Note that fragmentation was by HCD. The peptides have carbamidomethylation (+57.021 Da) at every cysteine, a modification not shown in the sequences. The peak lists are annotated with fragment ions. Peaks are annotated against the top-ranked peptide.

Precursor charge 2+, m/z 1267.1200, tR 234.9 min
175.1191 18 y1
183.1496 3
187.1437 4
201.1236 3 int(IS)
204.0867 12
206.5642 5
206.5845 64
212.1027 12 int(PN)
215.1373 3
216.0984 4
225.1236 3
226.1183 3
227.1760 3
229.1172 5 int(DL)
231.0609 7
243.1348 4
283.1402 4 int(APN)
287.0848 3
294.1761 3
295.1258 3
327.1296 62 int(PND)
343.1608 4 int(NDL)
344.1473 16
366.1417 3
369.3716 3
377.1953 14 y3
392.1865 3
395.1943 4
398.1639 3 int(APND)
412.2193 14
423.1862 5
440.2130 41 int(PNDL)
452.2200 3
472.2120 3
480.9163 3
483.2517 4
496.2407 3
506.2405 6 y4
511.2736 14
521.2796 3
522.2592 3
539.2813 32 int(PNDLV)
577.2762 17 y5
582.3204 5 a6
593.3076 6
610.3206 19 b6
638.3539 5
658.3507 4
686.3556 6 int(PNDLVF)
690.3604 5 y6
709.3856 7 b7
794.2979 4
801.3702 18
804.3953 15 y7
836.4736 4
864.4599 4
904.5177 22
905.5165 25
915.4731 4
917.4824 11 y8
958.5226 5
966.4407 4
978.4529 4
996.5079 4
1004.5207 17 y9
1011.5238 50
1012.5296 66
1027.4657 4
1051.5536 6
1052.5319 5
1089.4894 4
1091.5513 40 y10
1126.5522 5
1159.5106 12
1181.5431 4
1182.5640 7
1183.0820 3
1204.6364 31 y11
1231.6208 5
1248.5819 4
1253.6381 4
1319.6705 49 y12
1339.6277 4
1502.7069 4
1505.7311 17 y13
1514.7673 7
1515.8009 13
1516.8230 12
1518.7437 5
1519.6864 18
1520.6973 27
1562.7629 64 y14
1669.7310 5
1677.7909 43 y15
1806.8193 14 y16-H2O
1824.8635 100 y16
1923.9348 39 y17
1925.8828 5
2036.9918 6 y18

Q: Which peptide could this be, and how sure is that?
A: VAPNDLVFDGWDISSLNLAEAMR (prob. 0.99)

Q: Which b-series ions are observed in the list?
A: b6 and b7.

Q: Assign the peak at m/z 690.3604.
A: m/z 690.3604 is identified as y6, representing the last 6 residues (LAEAMR), charge 1+.

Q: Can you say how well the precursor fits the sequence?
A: The m/z should be 1267.1232 in theory, so the error is -2.5 ppm.

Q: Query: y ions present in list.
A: y1, y3, y4, y5, y6, y7, y8, y9, y10, y11, y12, y13, y14, y15, y16, y17 and y18.